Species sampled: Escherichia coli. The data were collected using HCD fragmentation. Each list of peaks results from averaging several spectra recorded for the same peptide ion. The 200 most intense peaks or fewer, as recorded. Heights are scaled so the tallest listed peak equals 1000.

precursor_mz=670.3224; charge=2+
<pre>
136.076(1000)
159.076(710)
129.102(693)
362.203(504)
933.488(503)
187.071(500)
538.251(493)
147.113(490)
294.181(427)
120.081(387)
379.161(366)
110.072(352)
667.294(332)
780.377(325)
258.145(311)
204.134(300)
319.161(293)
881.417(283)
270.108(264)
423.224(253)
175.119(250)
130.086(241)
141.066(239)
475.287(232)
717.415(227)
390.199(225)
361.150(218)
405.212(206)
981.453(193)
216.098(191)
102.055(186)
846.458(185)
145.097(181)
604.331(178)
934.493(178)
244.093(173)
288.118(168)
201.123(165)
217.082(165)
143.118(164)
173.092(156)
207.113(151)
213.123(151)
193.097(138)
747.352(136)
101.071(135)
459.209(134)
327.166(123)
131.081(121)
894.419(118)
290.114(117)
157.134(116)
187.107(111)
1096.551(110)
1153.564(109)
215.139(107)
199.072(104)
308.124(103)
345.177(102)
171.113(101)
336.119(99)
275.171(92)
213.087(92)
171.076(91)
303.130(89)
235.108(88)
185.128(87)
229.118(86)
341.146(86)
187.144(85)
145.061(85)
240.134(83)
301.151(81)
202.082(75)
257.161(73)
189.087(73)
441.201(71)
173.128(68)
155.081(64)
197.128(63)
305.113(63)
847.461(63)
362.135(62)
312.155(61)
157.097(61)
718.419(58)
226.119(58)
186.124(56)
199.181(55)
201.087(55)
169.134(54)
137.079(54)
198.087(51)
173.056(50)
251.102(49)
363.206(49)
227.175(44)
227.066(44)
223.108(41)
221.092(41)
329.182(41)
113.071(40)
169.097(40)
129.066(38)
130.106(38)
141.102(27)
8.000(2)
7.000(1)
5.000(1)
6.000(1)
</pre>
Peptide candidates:
- AN(+0.98)GYSELEISQK - 99%
Share of listed intensity explained: 44%; Protein match: Carboxy-S-adenosyl-L-methionine synthase (cmoA, P76290); Organism: Escherichia coli; Order taken from the database: A1-N2
Assignments:
147.113,y1
275.171,y2
362.203,y3
475.287,y4
604.331,y5
717.415,y6
846.458,y7
933.488,y8
1096.551,y9
1153.564,y10
187.071,b2
244.093,b3
129.102,y1-H2O
130.086,y1-NH3
257.161,y2-H2O
258.145,y2-NH3
345.177,y3-NH3
227.066,b3-NH3
159.076,a2
216.098,a3
290.114,int(GYS-H2O)
308.124,int(GYS)
329.182,int(ISQ)
336.119,int(N(+0.98)GY)
459.209,int(SELE)
101.071,imm. Q
102.055,imm. E
136.076,imm. Y
130.106,y1-H2O 13C
137.079,imm. Y 13C
363.206,y3 13C
718.419,y6 13C
847.461,y7 13C
934.493,y8 13C